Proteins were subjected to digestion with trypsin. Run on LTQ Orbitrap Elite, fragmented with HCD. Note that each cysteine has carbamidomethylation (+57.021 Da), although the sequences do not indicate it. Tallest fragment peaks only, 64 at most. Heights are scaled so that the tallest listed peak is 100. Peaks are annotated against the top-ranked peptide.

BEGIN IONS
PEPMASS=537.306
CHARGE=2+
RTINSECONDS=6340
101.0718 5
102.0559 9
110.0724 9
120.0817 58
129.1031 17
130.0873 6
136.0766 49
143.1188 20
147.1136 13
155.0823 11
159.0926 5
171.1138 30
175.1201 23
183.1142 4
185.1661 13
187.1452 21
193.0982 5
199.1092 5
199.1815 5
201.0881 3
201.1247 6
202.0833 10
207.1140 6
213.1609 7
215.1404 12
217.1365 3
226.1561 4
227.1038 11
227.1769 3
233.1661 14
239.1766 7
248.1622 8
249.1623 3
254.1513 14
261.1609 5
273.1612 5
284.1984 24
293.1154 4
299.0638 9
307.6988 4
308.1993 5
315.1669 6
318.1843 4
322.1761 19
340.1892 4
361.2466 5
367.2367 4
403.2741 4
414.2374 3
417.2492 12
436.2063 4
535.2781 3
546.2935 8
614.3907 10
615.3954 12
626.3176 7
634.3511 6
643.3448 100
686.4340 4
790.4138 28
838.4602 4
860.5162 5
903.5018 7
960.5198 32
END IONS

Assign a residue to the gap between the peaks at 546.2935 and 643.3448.
With a residue mass of 97.0528, proline (P) matches the gap of 97.0513.

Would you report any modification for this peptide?
Modifications to report: none.

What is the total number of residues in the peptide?
A total of 9 residues.

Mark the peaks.
- 175.12: y1
- 417.25: y3
- 546.29: y4
- 643.34: y5
- 322.18: y5++
- 790.41: y6
- 903.50: y7
- 960.52: y8
- 171.11: b2
- 284.20: b3
- 626.32: y5-NH3
- 143.12: a2
- 199.11: internal-PE-CO
- 227.10: internal-PE
- 233.17: internal-LF-CO
- 261.16: internal-LF
- 318.18: internal-GLF
- 340.19: internal-PEI
- 102.06: imm. E
- 120.08: imm. F

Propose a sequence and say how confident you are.
IGLFPEIER
ID confidence: confident, 99%